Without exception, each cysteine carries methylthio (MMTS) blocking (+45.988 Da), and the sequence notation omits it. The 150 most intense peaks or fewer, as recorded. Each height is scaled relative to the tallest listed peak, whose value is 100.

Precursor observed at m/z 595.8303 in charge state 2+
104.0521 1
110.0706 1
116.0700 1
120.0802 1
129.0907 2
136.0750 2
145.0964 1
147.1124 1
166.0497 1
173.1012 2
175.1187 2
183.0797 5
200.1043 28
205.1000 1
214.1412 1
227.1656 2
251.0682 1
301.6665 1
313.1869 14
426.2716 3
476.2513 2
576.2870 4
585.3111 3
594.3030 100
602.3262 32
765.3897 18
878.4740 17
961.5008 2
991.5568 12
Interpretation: AQILYPATTGR, 99%
Mods: none; Formula: C53H87N15O16; Calculated monoisotopic mass: 1189.6455 Da; Precursor mass error: +0.4 ppm; Matched intensity: 50%; Cleavages seen: 5 of 10; Protein match: Thioredoxin domain-containing protein (HPBE_LOCUS21695, A0A183GGR8); Organism: Heligmosomoides polygyrus; Observed mass: 1189.646 Da; Residues the ladder does not order: A1-Q2, P6-G10
Matched peaks: 136.0750 Imm-Y, 175.1187 y_1, 200.1043 b_2, 301.6665 y_6²⁺, 313.1869 b_3, 426.2716 b_4, 602.3262 y_6, 765.3897 y_7, 878.4740 y_8, 991.5568 y_9

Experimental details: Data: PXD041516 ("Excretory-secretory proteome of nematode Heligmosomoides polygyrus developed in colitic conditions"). The sample comes from Heligmosomoides polygyrus bakeri. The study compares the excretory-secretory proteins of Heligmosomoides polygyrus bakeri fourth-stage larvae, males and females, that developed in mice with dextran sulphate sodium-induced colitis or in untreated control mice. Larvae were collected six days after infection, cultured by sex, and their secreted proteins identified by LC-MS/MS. Sample conditions: material: excretory-secretory products; time: L4 stage (6 days post infection). The peptides result from digestion with trypsin. Instrument: LTQ Orbitrap Elite.